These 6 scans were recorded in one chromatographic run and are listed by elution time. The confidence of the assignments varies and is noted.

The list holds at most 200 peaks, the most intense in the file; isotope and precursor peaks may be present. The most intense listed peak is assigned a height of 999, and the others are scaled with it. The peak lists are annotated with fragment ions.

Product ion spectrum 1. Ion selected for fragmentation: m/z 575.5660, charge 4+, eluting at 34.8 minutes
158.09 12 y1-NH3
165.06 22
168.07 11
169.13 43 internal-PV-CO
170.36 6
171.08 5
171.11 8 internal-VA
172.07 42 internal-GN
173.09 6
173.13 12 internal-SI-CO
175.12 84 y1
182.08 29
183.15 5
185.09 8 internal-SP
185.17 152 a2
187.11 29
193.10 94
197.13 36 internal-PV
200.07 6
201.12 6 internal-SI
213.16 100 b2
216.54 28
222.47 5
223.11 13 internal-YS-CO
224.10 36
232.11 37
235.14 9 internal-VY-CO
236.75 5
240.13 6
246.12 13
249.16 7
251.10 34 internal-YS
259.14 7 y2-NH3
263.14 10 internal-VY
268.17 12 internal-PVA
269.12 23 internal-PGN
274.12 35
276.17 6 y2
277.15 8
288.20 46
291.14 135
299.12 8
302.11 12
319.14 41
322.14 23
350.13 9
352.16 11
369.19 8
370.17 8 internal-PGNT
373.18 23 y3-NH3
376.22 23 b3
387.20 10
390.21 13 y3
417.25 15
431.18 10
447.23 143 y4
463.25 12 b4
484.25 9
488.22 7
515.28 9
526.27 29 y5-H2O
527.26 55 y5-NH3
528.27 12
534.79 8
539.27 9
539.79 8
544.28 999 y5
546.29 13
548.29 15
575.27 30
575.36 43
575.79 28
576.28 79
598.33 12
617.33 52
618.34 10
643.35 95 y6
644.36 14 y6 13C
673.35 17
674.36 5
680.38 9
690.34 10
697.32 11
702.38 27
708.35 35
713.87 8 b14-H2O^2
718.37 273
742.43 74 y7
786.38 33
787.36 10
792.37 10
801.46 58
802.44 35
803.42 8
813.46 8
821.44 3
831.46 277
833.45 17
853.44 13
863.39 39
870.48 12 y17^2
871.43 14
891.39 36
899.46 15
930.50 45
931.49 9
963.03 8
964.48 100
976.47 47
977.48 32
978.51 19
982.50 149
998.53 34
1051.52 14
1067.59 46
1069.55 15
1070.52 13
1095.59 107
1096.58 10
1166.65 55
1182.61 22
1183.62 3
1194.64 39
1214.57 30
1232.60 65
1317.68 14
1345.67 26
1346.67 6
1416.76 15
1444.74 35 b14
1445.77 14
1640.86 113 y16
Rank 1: IVYSPVAGTRPSESIVVPGNTR
Est. probability: 0.99

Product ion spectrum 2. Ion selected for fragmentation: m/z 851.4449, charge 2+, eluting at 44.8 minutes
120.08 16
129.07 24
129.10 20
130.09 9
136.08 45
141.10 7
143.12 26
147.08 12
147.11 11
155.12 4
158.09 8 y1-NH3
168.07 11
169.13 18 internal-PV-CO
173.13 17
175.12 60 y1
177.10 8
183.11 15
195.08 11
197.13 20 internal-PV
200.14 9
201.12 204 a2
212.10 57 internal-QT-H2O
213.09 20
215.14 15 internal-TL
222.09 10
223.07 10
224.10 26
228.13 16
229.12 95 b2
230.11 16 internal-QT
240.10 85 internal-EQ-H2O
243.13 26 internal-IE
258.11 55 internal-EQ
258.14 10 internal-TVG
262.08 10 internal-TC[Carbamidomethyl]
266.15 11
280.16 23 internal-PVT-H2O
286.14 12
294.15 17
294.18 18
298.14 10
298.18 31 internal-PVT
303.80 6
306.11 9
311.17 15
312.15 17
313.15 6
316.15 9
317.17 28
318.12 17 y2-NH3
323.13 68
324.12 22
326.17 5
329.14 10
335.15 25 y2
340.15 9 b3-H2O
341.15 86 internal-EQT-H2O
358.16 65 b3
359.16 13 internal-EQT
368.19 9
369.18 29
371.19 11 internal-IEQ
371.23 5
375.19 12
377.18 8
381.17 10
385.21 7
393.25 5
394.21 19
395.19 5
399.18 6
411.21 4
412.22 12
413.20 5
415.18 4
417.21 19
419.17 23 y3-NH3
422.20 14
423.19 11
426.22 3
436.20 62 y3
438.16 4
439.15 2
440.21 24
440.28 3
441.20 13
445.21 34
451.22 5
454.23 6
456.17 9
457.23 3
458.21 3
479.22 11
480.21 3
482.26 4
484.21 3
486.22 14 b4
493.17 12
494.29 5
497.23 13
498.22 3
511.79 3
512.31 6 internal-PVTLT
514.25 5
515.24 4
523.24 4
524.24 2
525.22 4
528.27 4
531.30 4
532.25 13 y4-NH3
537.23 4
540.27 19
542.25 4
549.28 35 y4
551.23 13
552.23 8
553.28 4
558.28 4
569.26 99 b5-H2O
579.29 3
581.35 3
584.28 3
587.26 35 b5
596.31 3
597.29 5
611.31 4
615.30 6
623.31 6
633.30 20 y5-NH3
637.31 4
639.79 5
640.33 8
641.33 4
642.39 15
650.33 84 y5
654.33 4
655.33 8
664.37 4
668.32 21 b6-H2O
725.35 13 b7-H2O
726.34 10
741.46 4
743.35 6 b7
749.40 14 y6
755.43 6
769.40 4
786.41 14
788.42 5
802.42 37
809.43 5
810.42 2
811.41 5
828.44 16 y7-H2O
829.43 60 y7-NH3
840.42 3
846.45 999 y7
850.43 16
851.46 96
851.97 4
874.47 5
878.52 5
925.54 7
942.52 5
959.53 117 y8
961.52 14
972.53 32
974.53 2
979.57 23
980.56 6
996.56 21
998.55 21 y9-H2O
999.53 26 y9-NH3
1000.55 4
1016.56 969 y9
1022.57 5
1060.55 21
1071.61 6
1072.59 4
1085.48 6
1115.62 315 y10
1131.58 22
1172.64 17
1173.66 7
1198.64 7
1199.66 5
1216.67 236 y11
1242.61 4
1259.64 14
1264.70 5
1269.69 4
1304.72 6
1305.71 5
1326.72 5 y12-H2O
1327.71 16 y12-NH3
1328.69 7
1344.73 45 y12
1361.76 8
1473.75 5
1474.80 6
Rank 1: DIEQTVGLPVTLTC[Carbamidomethyl]R
Est. probability: 0.99

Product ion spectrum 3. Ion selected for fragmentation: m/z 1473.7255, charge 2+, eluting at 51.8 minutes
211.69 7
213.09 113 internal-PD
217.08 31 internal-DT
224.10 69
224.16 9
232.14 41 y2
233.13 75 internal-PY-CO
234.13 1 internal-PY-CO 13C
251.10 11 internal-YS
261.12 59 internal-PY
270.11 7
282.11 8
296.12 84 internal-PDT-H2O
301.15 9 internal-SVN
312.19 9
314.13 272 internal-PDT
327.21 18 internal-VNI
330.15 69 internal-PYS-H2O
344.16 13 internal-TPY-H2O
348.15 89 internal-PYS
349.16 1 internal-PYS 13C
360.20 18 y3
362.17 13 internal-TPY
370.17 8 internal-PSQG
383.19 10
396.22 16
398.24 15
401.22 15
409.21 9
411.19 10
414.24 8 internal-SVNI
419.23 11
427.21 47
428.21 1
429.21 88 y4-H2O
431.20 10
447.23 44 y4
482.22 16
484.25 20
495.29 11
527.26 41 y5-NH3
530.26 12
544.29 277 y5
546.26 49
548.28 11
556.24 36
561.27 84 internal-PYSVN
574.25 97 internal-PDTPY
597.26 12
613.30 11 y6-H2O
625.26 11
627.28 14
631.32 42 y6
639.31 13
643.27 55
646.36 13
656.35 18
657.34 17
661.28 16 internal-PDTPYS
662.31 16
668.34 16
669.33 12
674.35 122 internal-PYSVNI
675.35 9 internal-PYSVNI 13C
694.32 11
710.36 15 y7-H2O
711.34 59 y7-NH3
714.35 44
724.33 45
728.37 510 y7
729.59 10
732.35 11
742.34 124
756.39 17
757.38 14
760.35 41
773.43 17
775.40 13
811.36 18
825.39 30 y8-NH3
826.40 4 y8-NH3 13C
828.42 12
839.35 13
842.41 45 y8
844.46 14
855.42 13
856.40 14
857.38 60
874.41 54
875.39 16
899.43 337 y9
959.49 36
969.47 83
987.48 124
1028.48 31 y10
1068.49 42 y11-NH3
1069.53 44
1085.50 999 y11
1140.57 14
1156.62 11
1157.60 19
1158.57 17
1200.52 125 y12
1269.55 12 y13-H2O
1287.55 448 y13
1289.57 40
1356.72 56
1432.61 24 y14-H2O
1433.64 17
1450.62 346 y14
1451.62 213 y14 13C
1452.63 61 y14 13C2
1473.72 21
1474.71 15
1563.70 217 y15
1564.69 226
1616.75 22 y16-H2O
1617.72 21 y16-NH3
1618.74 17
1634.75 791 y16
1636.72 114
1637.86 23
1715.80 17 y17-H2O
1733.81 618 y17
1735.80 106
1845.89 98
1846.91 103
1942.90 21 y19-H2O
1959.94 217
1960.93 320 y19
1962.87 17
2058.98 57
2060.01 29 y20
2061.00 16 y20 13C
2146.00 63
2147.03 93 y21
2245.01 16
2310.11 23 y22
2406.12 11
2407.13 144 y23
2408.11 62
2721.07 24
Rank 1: LIPDTPYSVNIVALYSDGEGNPSPSQGR
Est. probability: 0.99

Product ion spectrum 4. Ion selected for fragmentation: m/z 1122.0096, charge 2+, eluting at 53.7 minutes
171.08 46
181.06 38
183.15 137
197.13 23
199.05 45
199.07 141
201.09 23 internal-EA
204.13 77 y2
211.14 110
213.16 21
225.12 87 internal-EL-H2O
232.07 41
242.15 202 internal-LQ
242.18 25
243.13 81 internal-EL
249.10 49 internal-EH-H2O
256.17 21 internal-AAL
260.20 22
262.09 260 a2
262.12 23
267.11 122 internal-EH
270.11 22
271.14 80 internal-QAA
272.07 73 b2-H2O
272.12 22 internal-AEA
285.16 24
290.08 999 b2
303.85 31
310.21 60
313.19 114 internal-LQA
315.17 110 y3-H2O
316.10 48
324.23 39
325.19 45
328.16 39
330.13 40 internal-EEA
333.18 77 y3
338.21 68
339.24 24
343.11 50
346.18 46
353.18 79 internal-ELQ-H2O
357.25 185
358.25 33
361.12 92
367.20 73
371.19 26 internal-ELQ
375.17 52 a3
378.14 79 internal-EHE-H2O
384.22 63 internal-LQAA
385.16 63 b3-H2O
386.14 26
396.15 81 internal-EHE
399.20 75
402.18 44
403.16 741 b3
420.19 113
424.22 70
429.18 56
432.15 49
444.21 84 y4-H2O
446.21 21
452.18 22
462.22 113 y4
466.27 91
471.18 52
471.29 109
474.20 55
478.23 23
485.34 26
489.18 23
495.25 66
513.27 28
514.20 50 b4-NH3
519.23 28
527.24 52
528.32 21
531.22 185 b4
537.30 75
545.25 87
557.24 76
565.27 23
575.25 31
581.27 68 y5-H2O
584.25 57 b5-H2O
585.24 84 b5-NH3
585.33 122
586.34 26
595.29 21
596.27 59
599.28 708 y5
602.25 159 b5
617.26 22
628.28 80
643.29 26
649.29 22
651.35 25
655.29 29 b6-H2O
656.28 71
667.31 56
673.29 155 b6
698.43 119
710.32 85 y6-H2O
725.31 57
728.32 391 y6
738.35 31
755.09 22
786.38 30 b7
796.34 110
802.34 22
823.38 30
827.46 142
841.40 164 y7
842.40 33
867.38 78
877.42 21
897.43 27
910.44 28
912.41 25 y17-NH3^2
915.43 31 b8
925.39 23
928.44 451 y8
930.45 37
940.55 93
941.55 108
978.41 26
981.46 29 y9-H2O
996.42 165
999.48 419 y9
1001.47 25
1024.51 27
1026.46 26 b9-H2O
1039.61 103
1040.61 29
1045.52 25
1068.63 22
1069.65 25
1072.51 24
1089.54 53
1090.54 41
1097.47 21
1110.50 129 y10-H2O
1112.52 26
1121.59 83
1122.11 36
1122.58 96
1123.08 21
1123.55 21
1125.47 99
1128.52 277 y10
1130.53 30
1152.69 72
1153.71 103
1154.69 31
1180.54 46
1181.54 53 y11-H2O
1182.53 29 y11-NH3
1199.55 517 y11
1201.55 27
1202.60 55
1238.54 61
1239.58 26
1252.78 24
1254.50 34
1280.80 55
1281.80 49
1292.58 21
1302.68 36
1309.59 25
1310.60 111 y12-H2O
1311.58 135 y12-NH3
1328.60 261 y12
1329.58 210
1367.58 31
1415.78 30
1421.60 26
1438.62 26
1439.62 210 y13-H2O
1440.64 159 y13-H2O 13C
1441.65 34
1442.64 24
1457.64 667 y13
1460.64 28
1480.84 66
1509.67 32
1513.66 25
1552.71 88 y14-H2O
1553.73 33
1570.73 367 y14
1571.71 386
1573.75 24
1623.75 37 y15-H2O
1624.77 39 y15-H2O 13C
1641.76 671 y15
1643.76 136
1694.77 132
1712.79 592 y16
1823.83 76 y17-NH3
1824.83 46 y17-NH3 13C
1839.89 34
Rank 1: C[Carbamidomethyl]ELQAALEEAEASLEHEEGK
Est. probability: 0.50
Other contenders: C[Carbamidomethyl]EIQAALEEAEASLEHEEGK [0.50]
The I/L forms fit the peaks equally well.

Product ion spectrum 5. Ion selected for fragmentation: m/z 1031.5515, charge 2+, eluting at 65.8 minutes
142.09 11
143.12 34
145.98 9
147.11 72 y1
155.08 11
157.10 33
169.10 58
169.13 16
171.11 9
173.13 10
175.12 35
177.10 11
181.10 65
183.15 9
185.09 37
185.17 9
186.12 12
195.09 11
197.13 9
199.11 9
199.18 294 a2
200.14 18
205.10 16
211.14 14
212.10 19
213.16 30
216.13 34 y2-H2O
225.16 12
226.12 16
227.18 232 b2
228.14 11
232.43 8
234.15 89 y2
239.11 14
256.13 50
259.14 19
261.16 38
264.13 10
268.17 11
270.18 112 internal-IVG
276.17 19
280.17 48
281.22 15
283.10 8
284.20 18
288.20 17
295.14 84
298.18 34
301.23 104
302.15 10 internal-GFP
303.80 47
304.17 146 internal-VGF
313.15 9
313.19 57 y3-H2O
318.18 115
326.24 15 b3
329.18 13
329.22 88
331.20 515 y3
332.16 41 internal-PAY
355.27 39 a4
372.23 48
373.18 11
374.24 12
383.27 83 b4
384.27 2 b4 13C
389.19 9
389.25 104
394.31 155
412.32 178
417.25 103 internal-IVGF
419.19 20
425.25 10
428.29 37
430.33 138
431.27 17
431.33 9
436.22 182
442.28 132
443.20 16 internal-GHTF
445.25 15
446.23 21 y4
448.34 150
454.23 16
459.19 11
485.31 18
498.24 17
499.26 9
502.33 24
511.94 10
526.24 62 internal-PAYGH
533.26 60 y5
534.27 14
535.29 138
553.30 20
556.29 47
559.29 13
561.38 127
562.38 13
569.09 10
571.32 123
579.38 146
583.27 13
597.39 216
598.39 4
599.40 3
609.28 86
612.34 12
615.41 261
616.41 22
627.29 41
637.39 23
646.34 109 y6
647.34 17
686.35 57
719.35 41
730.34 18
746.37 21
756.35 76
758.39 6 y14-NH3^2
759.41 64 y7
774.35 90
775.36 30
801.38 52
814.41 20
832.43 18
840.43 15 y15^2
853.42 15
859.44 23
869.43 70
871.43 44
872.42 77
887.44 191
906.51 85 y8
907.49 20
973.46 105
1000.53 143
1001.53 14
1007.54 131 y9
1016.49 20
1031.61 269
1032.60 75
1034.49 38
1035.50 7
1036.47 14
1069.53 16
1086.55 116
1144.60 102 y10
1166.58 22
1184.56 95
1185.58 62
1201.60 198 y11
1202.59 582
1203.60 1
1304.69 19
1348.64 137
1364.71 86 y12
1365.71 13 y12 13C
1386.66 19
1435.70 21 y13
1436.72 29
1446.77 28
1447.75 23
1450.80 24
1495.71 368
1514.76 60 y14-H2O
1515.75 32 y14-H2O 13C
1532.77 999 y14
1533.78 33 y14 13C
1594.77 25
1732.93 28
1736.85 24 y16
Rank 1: LIVGFPAYGHTFILSDPSK
Est. probability: 0.99

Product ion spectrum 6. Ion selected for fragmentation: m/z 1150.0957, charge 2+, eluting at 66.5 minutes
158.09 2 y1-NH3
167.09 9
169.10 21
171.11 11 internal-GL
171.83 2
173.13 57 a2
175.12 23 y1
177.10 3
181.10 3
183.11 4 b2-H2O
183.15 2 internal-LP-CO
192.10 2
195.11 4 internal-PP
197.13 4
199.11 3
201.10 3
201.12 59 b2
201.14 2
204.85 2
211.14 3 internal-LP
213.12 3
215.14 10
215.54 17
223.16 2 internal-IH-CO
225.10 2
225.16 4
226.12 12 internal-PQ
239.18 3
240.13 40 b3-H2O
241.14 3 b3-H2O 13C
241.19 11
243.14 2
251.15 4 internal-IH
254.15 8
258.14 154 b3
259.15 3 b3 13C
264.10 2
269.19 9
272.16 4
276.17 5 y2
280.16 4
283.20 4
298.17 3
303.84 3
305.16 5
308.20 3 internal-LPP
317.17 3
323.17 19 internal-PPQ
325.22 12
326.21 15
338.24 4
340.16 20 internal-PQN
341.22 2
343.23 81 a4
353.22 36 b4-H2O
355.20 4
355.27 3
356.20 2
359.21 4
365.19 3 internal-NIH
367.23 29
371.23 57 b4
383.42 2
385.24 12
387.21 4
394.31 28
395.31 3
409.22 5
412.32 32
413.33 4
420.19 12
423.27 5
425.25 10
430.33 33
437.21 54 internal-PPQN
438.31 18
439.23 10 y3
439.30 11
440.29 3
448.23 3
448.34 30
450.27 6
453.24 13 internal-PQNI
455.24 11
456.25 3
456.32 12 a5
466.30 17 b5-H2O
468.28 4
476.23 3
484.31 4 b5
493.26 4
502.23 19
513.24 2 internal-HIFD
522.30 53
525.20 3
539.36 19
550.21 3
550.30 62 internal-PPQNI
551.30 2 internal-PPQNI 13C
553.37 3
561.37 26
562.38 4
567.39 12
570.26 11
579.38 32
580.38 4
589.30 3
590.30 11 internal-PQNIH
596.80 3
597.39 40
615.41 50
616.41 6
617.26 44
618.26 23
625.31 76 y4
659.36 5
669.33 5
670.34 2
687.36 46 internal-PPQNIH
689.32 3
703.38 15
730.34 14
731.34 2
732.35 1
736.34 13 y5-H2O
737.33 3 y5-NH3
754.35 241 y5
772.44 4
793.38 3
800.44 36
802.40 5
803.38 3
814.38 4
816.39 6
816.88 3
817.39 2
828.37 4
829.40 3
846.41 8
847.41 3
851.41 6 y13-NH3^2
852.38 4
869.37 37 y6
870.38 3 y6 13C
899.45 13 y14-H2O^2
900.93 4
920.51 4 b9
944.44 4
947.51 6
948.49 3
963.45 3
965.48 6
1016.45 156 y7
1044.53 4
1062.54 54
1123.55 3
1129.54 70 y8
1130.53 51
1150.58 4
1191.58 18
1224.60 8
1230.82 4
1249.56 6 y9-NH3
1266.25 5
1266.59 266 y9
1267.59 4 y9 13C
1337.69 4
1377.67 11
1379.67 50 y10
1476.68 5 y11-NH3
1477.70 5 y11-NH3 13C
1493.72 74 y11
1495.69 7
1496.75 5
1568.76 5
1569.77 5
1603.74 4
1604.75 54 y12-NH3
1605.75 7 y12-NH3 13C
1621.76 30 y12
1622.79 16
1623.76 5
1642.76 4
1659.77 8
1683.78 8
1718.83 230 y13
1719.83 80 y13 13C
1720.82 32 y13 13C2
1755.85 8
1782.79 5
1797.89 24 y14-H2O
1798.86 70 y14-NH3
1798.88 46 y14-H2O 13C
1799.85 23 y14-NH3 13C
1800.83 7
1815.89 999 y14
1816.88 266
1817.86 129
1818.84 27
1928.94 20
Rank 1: TVGLLPPQNIHIFDEWYTR
Est. probability: 0.99

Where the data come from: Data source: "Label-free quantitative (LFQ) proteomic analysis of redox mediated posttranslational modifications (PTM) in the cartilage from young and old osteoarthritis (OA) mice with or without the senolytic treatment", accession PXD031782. Biological source: Mus musculus. Conditions of this sample: strain: C57BL/6; material: knee joint cartilage; health: osteoarthritis (anterior cruciate ligament transection). Digestion was done with trypsin. Which instrument? Q Exactive HF.